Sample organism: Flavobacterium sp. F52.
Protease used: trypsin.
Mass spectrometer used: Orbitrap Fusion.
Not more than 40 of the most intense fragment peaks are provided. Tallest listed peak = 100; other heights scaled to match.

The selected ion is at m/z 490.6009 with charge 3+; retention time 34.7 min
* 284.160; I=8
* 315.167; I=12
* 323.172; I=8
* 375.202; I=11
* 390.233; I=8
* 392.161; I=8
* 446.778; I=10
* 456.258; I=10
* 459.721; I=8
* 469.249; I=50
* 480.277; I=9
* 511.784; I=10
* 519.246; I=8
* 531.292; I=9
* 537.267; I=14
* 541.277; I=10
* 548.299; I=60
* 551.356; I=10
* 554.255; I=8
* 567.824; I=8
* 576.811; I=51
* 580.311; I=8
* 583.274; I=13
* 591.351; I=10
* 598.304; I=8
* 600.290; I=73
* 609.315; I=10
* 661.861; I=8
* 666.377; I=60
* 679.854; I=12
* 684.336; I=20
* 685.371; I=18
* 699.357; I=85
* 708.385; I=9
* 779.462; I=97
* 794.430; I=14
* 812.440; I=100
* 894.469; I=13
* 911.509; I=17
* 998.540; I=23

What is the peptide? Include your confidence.
FGIGPSVLVMHQGK
Confidence: 99%

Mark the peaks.
284.160 → int(PSV)
315.167 → y3-NH3
375.202 → b4
456.258 → y8++
469.249 → y4
541.277 → b6-H2O
548.299 → y10++
576.811 → y11++
600.290 → y5
661.861 → y13++
699.357 → y6
812.440 → y7
911.509 → y8
998.540 → y9

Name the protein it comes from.
Transporter (NU08_0749, A0A444W2H7, Flavobacterium anhuiense), residues 146 to 159.